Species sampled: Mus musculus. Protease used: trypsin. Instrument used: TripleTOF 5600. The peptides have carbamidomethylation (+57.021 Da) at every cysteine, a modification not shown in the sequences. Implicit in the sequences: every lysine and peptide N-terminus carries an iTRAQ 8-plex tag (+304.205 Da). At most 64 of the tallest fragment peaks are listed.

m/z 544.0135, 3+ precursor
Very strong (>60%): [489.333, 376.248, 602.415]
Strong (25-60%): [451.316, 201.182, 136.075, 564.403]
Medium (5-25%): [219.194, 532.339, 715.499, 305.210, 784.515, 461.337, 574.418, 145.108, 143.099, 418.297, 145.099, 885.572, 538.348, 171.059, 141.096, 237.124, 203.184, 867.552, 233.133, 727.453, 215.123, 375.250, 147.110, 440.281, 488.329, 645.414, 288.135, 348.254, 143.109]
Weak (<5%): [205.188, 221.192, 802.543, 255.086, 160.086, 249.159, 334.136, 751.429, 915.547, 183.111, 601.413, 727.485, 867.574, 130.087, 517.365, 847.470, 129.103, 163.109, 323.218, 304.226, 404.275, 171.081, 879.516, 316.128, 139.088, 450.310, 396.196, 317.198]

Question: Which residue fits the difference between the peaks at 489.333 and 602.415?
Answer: Here the gap is 113.082, a match for leucine or isoleucine (L/I) with its residue mass of 113.084.

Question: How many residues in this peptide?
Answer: 9 amino acid residues.

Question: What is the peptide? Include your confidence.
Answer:
- ALLLSTYIK: almost certain

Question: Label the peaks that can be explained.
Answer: 136.075: imm. Y, 305.210: tag ion, 348.254: a1, 376.248: b1, 451.316: y1, 461.337: a2, 489.333: b2, 538.348: parent-17^3, 564.403: y2, 574.418: a3, 602.415: b3, 715.499: b4, 727.453: y3, 784.515: b5-18, 802.543: b5, 885.572: b6-18, 915.547: y5

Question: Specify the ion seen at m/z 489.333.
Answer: The peak at m/z 489.333 is assigned to b2, which represents the first 2 residues (AL), charge 1+.